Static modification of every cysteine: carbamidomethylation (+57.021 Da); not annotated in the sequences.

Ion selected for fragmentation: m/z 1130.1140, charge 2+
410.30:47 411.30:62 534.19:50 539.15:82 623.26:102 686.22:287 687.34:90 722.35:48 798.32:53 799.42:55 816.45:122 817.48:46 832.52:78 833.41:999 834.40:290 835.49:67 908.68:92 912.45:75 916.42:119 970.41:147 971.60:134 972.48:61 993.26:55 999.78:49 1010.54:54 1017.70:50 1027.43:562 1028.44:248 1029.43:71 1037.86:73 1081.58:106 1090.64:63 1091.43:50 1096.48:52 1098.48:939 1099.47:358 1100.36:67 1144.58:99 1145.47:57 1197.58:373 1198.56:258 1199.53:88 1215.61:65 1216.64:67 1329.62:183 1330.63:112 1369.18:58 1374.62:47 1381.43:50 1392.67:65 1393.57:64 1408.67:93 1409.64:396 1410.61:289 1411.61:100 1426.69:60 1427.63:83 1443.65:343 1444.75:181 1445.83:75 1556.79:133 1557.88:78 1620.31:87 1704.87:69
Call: QGLEQFINK(+4.03)VAGHPLAQNER(+6.02) - 0.99
Modified residues: a SILAC label on K9 and a heavy SILAC label on R20
Molecular formula: C92[13C]6H153[2H]4N31O30
Precursor error: -1.4 ppm
Matched intensity: 78%
Bonds covered: 10 of 19
From protein: Sorting nexin-3 (SNX3, O60493)
Residues: 120-139
Taxon: Homo sapiens
Order not shown by the fragments: Q1-E4, Q5-F6, P14-L15, A16-R20
Peak identities: [(623.26, "y5"), (833.41, "y7"), (970.41, "y8"), (1027.43, "y9"), (1098.48, "y10"), (1197.58, "y11"), (1329.62, "y12"), (1443.65, "y13"), (722.35, "y13++"), (1556.79, "y14"), (916.42, "y16++"), (816.45, "b7"), (534.19, "y4-H2O"), (1010.54, "y9-NH3"), (539.15, "b5-NH3"), (686.22, "b6-NH3"), (798.32, "b7-H2O"), (799.42, "b7-NH3"), (912.45, "b8-H2O"), (1144.58, "b10-NH3"), (1215.61, "b11-NH3"), (1408.67, "b13-H2O"), (1409.64, "b13-NH3"), (687.34, "b6-NH3 isotope"), (817.48, "b7 isotope"), (834.40, "y7 isotope"), (1028.44, "y9 isotope"), (1099.47, "y10 isotope"), (1145.47, "b10-NH3 isotope"), (1198.56, "y11 isotope"), (1330.63, "y12 isotope"), (1410.61, "b13-NH3 isotope"), (1444.75, "y13 isotope"), (1557.88, "y14 isotope")]

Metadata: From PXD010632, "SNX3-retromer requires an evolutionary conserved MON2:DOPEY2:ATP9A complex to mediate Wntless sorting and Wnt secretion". Organism(s): Homo sapiens. The sample: strain: RPE-1; material: cell lysate; extract: GFP nanotrap immunoprecipitation; silac channels: GFP (light), GFP-SNX3 (medium), GFP-SNX12 (heavy). The protease here was trypsin. These are CID spectra acquired on LTQ Orbitrap Velos. Fragment m/z values are accurate only to about 0.5.